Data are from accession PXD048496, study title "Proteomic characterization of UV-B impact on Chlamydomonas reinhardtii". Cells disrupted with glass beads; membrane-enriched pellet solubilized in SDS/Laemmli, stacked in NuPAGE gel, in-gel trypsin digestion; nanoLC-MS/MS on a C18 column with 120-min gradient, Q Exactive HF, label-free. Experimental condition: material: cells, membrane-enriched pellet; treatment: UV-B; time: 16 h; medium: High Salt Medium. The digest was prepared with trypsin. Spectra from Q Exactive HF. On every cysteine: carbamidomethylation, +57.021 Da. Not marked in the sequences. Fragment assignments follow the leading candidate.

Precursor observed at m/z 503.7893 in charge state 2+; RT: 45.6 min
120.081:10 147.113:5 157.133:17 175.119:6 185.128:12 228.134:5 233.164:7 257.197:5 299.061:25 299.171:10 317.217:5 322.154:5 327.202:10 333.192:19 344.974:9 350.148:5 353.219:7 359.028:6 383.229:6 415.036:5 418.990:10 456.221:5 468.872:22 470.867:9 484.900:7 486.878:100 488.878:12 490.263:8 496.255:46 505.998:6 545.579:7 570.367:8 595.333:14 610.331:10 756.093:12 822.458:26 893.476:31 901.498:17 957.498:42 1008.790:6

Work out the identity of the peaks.
ion	m/z
y1	147.113
y2	333.192
y3	496.255
y6	822.458
b2	185.128
b3	299.171
a2	157.133
internal NLV	327.202
internal NLVY	490.263

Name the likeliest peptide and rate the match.
LANLVYWK
Confidence: 0.99
Runners-up: nothing close

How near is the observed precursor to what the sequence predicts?
The m/z calculates to 503.7897, so the error is -0.7 ppm.